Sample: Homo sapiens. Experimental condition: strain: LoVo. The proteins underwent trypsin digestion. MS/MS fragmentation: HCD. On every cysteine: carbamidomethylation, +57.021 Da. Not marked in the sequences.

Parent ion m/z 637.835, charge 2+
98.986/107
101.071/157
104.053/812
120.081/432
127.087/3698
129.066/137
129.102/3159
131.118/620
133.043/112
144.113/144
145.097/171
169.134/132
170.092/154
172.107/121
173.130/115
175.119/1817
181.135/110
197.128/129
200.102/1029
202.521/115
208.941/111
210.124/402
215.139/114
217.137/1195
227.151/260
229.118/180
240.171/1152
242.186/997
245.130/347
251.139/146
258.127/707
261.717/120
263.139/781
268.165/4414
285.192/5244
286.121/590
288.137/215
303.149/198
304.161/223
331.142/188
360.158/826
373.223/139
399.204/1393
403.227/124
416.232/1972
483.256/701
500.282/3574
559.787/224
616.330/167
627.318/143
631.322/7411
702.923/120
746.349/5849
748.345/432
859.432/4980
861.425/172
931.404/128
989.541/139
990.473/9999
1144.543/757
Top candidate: [Carbamyl]-IKMIDMPVER [almost certain, 99%]
Modified residues: carbamylation on the N-terminus | Molecular formula: C54H95N15O16S2 | Explained intensity: 78% | Backbone bonds with an ion: 9 of 9 | Taxon: Homo sapiens | Stretches of unproven order: none
Ion assignments:
990.47  y8
631.32  y5
746.35  y6
285.19  b2
859.43  y7
268.17  b2-NH3
500.28  y4
129.10  a1
416.23  b3
175.12  y1
399.20  b3-NH3
217.14  int MI-CO
360.16  int MID
104.05  imm M
483.26  y4-NH3
245.13  int MI
559.79  y9^2+
304.16  y2
229.12  int ID
627.32  b5-NH3
169.13  int PV-CO
197.13  int PV
403.23  y3